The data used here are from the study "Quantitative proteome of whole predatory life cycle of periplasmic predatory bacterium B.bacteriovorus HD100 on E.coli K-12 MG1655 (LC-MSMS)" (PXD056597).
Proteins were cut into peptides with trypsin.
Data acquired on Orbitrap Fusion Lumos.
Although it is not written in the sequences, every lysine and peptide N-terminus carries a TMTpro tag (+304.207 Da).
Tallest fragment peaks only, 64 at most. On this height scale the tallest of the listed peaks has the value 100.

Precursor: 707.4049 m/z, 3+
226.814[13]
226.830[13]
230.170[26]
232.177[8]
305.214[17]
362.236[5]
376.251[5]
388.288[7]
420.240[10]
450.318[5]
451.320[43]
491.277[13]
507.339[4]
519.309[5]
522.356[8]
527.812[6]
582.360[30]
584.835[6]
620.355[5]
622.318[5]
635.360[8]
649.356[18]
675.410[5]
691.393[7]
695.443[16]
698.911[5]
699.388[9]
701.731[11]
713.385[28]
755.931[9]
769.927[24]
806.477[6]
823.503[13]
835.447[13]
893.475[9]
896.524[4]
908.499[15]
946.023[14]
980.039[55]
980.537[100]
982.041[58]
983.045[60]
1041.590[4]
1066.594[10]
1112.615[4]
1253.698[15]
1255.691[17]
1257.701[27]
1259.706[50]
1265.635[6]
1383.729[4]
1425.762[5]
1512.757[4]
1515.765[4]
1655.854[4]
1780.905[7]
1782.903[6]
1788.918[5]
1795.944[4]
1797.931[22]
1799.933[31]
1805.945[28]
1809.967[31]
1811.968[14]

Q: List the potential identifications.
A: GEMKNEQLMK
Probability: 99%

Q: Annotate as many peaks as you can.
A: 451.320 -> y1+, 582.360 -> y2+, 695.443 -> y3+, 823.503 -> y4+, 1066.594 -> y6+, 362.236 -> b1+, 491.277 -> b2+, 622.318 -> b3+, 527.812 -> b4++, 584.835 -> b5++, 649.356 -> b6++, 1425.762 -> b7+, 713.385 -> b7++, 769.927 -> b8++, 835.447 -> b9++, 806.477 -> y4-NH3+, 701.731 -> prec-NH3+++, 305.214 -> whole tag

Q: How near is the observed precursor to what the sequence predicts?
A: With a calculated m/z of 707.4056, the error comes to -1.1 ppm.

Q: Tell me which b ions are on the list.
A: b1, b2, b3, b4, b5, b6, b7, b8 and b9.

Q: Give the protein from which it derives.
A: Osmotically inducible protein C (yhfA, Q6ML55), residues 98 to 107.

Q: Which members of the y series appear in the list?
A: y1, y2, y3, y4 and y6.